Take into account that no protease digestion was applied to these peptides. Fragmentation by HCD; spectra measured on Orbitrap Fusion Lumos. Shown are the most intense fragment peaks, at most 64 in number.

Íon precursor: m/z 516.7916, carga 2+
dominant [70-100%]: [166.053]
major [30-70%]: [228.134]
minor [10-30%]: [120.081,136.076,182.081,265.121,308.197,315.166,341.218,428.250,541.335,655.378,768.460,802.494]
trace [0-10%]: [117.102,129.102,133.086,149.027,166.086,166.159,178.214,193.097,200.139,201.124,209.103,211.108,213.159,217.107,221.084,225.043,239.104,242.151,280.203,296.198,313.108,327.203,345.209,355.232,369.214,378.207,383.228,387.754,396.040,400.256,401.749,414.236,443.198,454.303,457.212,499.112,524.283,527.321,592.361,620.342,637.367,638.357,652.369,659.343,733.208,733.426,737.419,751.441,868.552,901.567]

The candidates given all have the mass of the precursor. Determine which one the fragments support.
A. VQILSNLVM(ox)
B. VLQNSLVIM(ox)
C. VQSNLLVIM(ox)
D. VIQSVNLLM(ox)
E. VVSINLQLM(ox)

VQILSNLVM(ox), labeled A. The matched b and y ions number 9 for A, 5 for B, 5 for C, 5 for D and 1 for E.

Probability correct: 99%
Annotation:
166.053: y1
200.139: a2
201.124: y2-64
211.108: b2-17
213.159: internal-LV
228.134: b2
242.151: internal-QI
265.121: y2
315.166: internal-LSN
327.203: internal-NLV
341.218: b3
355.232: internal-QIL
378.207: y3
414.236: internal-SNLV
428.250: y4-64
454.303: b4
541.335: b5
637.367: b6-18
638.357: b6-17
655.378: b6
751.441: b7-17
768.460: b7